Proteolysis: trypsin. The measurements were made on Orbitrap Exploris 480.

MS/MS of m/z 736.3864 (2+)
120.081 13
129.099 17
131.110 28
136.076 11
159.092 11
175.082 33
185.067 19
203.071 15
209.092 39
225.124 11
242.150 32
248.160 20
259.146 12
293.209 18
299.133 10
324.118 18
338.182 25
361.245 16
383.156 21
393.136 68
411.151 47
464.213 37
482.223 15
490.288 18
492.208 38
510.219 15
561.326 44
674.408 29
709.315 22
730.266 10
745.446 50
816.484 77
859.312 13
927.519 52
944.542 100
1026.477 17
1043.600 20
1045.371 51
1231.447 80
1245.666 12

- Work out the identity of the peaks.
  {"b2-H2O": 209.092, "y2": 248.160, "b3-H2O": 324.118, "y3": 361.245, "b4-H2O": 411.151, "y4": 490.288, "b5-H2O": 510.219, "y5": 561.326, "y6": 674.408, "b7-H2O": 709.315, "y7": 745.446, "y8": 816.484, "y9-NH3": 927.519, "y9": 944.542, "y12": 1245.666}

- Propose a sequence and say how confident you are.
  EPDSVQAAIAELTK, 0.99

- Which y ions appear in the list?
  y2, y3, y4, y5, y6, y7, y8, y9 and y12.

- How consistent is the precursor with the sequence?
  Theory gives m/z 736.3856; the error is then +1.1 ppm.